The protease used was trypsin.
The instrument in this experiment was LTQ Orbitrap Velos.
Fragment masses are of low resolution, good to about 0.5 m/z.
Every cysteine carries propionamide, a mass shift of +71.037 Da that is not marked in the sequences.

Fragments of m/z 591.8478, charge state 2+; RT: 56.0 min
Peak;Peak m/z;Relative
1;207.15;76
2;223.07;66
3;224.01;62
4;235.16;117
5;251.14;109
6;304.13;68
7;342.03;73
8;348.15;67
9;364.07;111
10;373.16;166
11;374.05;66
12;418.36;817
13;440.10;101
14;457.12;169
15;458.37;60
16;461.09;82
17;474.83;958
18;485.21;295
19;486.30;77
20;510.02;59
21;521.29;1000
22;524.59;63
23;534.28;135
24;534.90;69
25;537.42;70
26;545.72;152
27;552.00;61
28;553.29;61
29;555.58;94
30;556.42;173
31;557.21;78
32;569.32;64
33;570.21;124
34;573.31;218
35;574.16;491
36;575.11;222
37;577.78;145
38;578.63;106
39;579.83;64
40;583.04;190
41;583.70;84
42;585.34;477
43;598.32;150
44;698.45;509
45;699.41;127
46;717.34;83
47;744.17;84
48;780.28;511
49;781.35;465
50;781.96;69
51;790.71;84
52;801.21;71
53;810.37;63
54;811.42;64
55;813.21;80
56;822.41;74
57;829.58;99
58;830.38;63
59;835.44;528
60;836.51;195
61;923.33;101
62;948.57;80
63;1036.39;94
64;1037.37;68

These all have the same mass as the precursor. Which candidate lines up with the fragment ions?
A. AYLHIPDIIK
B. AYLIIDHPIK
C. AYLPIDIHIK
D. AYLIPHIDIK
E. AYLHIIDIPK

Answer: A

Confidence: 99%
Interpreted peaks: 373.16 -> y3 | 585.34 -> y5 | 698.45 -> y6 | 835.44 -> y7 | 418.36 -> y7++ | 948.57 -> y8 | 474.83 -> y8++ | 556.42 -> y9++ | 235.16 -> b2 | 348.15 -> b3 | 485.21 -> b4 | 598.32 -> b5 | 810.37 -> b7 | 207.15 -> a2 | 583.04 -> precursor-H2O++ | 486.30 -> b4 isotope | 699.41 -> y6 isotope | 836.51 -> y7 isotope